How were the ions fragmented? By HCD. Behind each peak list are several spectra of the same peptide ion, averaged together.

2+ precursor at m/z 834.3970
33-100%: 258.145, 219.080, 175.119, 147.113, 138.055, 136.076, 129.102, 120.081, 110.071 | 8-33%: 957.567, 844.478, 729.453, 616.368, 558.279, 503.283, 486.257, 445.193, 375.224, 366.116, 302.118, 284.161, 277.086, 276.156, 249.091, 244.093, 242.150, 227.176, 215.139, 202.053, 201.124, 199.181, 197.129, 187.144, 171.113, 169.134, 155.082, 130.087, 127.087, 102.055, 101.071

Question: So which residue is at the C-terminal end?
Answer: K, lysine.

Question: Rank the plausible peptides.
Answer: AM[Oxidation]M[Oxidation]ESEIDLLQVEK, 0.99

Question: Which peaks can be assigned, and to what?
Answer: y1 at 147.11; y2 at 276.16; y3 at 375.22; y4 at 503.28; y5 at 616.37; y6 at 729.45; y7 at 844.48; y8 at 957.57; b2 at 219.08; b3 at 366.12; y1-H2O at 129.10; y1-NH3 at 130.09; y2-H2O at 258.15; y4-NH3 at 486.26; b2-CH4SO at 155.08; b3-CH4SO at 302.12; SEID internal at 445.19; imm. Q at 101.07; imm. E at 102.06

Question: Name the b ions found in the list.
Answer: b2 and b3.

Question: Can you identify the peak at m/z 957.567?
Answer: It is y8 at m/z 957.567: the last 8 residues (IDLLQVEK), charge 1+.

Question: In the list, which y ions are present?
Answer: y1, y2, y3, y4, y5, y6, y7 and y8.

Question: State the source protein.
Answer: Lon protease (lon, P0A9M0), residues 198 to 211.